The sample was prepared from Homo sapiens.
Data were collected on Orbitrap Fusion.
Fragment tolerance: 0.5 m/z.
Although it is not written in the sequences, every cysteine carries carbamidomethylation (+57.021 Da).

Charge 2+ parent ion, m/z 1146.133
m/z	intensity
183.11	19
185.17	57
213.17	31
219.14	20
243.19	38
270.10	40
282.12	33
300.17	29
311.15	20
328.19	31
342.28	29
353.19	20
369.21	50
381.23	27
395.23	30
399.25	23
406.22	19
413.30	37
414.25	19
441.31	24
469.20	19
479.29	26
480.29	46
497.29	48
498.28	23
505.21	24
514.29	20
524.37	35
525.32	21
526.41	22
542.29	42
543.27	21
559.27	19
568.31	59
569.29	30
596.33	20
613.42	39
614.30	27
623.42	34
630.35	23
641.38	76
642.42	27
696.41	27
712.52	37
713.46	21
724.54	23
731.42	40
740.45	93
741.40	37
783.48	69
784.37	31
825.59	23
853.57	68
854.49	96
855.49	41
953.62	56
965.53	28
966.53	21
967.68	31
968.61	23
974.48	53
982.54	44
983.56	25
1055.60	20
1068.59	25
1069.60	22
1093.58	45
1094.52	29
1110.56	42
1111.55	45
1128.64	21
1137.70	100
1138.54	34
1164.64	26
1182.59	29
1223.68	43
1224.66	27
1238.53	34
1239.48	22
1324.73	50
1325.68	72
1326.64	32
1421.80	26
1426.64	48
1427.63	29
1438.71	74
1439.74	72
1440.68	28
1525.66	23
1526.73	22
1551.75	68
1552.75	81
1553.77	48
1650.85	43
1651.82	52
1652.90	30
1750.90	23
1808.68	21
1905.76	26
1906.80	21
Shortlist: {"K(+8)YLEVVLNTLQQASQAQVDK(+8)": "99%"}
Mods: a heavy SILAC label on K1 and a heavy SILAC label on K20; Matched intensity: 53%; Bonds covered: 17 of 19; Protein match: Importin subunit beta-1 (KPNB1, Q14974); Location: 730-749; Taxon: Homo sapiens
Ion assignments: 270.10 is y2; 282.12 is b2-18; 300.17 is b2; 369.21 is y3; 395.23 is b3-18; 413.30 is b3; 479.29 is y4-18; 497.29 is y4; 514.29 is a4; 524.37 is b4-18; 542.29 is b4; 568.31 is y5; 613.42 is a5; 623.42 is b5-18; 641.38 is b5; 642.42 is b5 iso1; 696.41 is y6; 740.45 is b6; 741.40 is b6 iso1; 783.48 is y7; 784.37 is y7 iso1; 825.59 is a7; 853.57 is b7; 854.49 is y8; 855.49 is y8 iso1; 965.53 is y9-17; 966.53 is y9-17 iso1; 967.68 is b8; 968.61 is b8 iso1; 982.54 is y9; 983.56 is y9 iso1; 1068.59 is b9; 1110.56 is y10; 1164.64 is b10-17; 1223.68 is y11; 1224.66 is y11 iso1; 1324.73 is y12; 1421.80 is y13-17; 1438.71 is y13; 1439.74 is y13 iso1; 1551.75 is y14; 1552.75 is y14 iso1; 1650.85 is y15; 1651.82 is y15 iso1